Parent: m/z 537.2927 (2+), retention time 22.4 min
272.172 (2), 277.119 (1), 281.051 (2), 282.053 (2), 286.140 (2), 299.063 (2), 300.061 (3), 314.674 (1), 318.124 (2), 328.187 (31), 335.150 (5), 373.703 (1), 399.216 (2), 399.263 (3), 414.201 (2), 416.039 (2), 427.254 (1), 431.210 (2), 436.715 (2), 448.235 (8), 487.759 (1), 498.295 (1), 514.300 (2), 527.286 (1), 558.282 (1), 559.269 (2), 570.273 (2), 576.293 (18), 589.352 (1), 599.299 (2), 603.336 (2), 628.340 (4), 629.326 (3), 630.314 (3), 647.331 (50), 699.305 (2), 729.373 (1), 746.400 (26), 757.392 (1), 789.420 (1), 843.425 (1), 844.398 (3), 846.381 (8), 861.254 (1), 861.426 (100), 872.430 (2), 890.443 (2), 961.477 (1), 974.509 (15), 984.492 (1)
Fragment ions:
286.140  DVA internal
318.124  y_2-NH3
328.187  b_3
335.150  y_2
373.703  y_6++
399.263  a_4
414.201  DVAQ internal
427.254  b_4
448.235  y_3
487.759  y_8++
498.295  b_5
558.282  y_4-H2O
559.269  y_4-NH3
576.293  y_4
647.331  y_5
729.373  y_6-NH3
746.400  y_6
844.398  y_7-NH3
861.426  y_7
974.509  y_8
Likeliest peptide: VLDVAQLC[Carbamidomethyl]R
Confidence: 0.99
Lower-ranked matches: none
Formula: C45H80N14O14S; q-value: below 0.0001; Protein match: histidine kinase (MXAN_4640, Q1D3G7); Location: 399-407; Order taken from the database: C8-R9

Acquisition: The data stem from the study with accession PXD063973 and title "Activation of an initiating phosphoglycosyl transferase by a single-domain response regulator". Species of origin: Myxococcus xanthus DK 1622. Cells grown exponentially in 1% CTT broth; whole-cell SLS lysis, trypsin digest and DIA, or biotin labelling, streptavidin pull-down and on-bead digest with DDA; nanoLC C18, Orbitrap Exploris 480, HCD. Conditions of this sample: strain: DK1622 background; material: cells. Peptides were generated by digestion with trypsin. Data were collected with HCD fragmentation on Orbitrap Exploris 480.